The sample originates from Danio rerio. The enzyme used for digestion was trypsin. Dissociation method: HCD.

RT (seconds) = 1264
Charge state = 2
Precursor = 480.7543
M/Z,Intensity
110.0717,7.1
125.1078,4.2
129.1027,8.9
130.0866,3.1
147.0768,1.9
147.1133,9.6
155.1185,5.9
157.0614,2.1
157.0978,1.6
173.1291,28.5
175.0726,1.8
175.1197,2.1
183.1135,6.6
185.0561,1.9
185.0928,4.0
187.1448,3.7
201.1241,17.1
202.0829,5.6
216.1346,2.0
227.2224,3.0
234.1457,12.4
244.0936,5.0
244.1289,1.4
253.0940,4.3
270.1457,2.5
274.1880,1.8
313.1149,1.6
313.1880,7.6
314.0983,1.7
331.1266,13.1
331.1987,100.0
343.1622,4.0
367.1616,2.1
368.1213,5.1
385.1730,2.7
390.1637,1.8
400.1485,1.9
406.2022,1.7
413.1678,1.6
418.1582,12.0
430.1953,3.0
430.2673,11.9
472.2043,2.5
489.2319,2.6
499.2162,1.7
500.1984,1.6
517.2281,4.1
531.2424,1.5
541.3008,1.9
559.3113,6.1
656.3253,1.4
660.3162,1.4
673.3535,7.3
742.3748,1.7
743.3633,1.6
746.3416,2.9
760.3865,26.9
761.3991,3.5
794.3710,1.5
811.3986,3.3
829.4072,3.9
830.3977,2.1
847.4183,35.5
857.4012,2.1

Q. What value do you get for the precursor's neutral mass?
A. Subtract 1.00728 from the m/z and multiply the result by 2: 959.494 Da.

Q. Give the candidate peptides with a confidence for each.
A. LSSNEVPSK (secure, 99%)

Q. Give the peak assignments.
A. y1-H2O 129.1027 | y1-NH3 130.0866 | int SS-CO 147.0768 | y1 147.1133 | int SS-H2O 157.0614 | int PS-CO 157.0978 | a2 173.1291 | int SS 175.0726 | b2-H2O 183.1135 | int PS 185.0928 | b2 201.1241 | int SN 202.0829 | y2-H2O 216.1346 | y2 234.1457 | int NE 244.0936 | b3-H2O 270.1457 | int SNE-H2O 313.1149 | y3-H2O 313.1880 | int SNE 331.1266 | y3 331.1987 | int NEV 343.1622 | b4-NH3 385.1730 | int SSNE 418.1582 | int SNEV 430.1953 | y4 430.2673 | b5 531.2424 | y5-H2O 541.3008 | y5 559.3113 | y6-NH3 656.3253 | y6 673.3535 | y7-H2O 742.3748 | y7-NH3 743.3633 | y7 760.3865 | y8-H2O 829.4072 | y8-NH3 830.3977 | y8 847.4183

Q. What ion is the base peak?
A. The ion y3 gives the peak at m/z 331.1987; it corresponds to the last 3 residues (PSK), charge 1+.

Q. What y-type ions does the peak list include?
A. y1, y2, y3, y4, y5, y6, y7 and y8.